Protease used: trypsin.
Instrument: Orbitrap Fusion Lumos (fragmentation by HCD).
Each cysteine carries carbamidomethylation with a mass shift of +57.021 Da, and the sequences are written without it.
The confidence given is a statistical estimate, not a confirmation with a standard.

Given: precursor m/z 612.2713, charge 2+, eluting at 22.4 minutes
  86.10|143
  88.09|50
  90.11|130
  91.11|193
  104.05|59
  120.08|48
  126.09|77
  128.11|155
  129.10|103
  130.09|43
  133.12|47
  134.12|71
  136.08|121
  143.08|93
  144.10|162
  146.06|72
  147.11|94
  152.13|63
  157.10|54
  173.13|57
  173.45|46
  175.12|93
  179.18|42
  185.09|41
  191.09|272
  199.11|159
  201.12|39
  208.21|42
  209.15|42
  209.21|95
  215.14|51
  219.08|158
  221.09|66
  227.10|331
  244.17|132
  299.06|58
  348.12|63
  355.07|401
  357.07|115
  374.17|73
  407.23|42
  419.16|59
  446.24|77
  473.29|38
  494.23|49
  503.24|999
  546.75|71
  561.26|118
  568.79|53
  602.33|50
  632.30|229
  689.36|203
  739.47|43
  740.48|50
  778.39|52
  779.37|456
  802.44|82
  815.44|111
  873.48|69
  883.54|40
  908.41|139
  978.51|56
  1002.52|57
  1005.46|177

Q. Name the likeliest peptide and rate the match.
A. MSPEFADEAAR [99%]

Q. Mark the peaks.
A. 503.24 = y9++; 779.37 = y7+; 191.09 = a2+; 632.30 = y6+; 1005.46 = y9+; 219.08 = b2+; 908.41 = y8+; 561.26 = y5+; 175.12 = y1+; 446.24 = y4+; 374.17 = internal PEF; 546.75 = y10++; 104.05 = Imm-M; 494.23 = y9-H2O++; 120.08 = Imm-F

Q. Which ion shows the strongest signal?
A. m/z 503.24 is assigned as y9++, that is, the last 9 residues (PEFADEAAR), charge 2+.

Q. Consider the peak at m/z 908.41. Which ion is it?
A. m/z 908.41 is labelled y8+, which refers to the last 8 residues (EFADEAAR), charge 1+.

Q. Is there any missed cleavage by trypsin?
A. No, none.

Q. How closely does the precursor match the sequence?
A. Theoretical m/z 612.2717; mass error -0.6 ppm.